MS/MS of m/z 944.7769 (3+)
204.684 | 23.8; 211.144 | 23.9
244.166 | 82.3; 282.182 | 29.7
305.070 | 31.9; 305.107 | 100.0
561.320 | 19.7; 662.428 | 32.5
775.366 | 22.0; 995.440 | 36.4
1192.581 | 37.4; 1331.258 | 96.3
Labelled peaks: 244.17 y2+; 1192.58 b12+; 995.44 y8+; 662.43 b7+; 282.18 b3+; 211.14 b2+; 775.37 y6+
Peptide matches:
* PLAPIGLGDDQDPDGFQTGYSEWEPK [0.90]
Matched intensity: 49%; From protein: Sulfite reductase [NADPH] subunit beta (SMACR_07163, A0A8S8ZTY8); Residues: 922-947; Species: Sordaria macrospora; Measured neutral mass: 2831.309 Da; Residues whose order the peaks leave open: P1-L2, P4-L7, G8-D12, P13-T18, G19-Y20, S21-E24, P25-K26

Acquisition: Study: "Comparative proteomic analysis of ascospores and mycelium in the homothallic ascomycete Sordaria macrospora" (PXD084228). The sample originates from Sordaria macrospora. Conditions of this sample: genotype: wild type; medium: SWG medium. Proteins were digested with trypsin. Spectra were recorded on Q Exactive HF using HCD fragmentation.